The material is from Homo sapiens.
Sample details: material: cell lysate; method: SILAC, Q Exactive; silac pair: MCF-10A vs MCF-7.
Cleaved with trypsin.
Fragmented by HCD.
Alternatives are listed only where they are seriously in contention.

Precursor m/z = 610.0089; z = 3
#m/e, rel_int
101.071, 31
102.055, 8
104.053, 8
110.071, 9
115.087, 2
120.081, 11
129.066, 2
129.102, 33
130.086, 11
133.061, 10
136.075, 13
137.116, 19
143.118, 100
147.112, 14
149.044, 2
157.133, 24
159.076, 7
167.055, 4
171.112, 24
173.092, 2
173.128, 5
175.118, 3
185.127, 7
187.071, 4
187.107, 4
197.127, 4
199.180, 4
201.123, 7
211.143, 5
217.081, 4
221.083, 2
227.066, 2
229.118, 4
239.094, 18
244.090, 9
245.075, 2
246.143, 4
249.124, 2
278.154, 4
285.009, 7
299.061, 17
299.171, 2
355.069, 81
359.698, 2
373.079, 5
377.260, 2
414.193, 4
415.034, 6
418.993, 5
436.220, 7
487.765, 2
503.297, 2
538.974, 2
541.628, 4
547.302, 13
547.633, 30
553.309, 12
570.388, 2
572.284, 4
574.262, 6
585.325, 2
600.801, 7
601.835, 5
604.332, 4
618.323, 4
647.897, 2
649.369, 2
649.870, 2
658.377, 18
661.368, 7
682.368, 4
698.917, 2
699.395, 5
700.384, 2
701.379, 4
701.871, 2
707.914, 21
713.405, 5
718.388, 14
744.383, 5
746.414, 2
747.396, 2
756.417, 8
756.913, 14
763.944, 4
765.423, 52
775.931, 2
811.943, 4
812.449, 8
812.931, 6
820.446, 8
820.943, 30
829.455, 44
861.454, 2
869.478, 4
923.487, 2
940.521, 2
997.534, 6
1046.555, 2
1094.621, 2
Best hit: GLQDVLRTNLGPKGTMK
Reliability: almost certain, 99%
Calculated mass: 1827.0037 Da | Precursor mass error: +0.7 ppm | Share of listed intensity explained: 53% | Observed mass: 1827.005 Da | Order taken from the database: G1-L2, T8-N9, P12-K13, G14-T15
Marked peaks: Imm-Q = 101.07 | Imm-M = 104.05 | y1-H2O = 129.10 | y1-NH3 = 130.09 | a2 = 143.12 | y1 = 147.11 | internal GT = 159.08 | b2 = 171.11 | internal QD = 244.09 | y2 = 278.15 | b3 = 299.17 | y7++ = 359.70 | b4 = 414.19 | y4 = 436.22 | b10-NH3++ = 547.30 | y11++ = 601.84 | precursor-NH3+++ = 604.33 | y12-H2O++ = 649.37 | y12-NH3++ = 649.87 | y12++ = 658.38 | y6 = 661.37 | y13-NH3++ = 699.40 | y7-H2O = 700.38 | y13++ = 707.91 | y7 = 718.39 | y14-H2O++ = 756.42 | y14-NH3++ = 756.91 | y14++ = 765.42 | b15++ = 775.93 | y15-H2O++ = 820.45 | y15-NH3++ = 820.94 | y15++ = 829.46 | b9 = 997.53 | y10 = 1046.56